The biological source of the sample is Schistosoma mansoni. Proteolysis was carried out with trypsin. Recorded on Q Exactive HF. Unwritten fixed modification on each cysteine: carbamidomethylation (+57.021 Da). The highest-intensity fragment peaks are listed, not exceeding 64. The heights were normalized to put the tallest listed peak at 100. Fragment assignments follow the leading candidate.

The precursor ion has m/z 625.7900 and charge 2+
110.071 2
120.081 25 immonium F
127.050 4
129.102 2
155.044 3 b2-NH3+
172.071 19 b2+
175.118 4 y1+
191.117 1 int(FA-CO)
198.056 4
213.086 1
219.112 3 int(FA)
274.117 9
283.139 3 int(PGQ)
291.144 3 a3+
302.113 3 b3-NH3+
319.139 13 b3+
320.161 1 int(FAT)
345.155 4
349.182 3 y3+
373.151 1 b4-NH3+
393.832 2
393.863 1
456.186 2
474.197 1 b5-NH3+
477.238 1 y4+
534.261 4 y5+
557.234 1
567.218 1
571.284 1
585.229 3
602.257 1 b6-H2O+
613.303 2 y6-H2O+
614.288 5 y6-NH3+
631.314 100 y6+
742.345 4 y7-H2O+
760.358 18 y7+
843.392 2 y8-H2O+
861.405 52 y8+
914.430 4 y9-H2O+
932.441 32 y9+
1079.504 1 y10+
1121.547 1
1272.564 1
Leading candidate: GNFATEPGQSSR
ID confidence: 0.99
Bond coverage: 9 of 11 | Organism: Schistosoma mansoni | Stretches of unproven order: G1-N2